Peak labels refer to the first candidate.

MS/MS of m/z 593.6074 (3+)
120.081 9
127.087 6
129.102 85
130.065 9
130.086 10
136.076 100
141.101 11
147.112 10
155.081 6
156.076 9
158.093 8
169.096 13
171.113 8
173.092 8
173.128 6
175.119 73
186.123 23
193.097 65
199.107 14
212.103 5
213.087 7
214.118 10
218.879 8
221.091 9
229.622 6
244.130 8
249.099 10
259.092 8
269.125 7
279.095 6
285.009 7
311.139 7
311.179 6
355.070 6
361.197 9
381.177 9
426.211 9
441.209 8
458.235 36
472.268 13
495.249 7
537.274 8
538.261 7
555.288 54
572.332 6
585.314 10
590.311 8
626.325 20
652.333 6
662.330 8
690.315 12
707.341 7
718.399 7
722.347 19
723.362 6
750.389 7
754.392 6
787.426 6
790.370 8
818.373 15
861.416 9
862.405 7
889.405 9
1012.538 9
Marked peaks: 136.076 = immonium Y | 175.119 = y1 | 193.097 = a2 | 555.288 = y5 | 458.235 = y4 | 626.325 = y6 | 722.347 = y13²⁺ | 169.096 = internal AP | 690.315 = internal PGRDTY | 141.101 = internal AP-CO | 221.091 = b2 | 426.211 = internal DPGR | 381.177 = internal PPAD | 537.274 = y5-H2O | 158.093 = y1-NH3 | 441.209 = y4-NH3 | 538.261 = y5-NH3 | 213.087 = internal DP | 155.081 = internal PG | 279.095 = internal YD | 229.622 = y4²⁺ | 127.087 = internal PG-CO
Sequence: GYDPGRDTYQAPPADR, probability 90%
Modified residues: none
Molecular formula: C76H111N23O27
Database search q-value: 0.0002

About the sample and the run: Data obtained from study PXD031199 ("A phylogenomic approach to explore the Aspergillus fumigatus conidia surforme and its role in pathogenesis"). Sample conditions: material: conidial surface peptides (trypsin shaving); medium: potato dextrose agar. Enzyme: trypsin. MS/MS acquired on Q Exactive HF.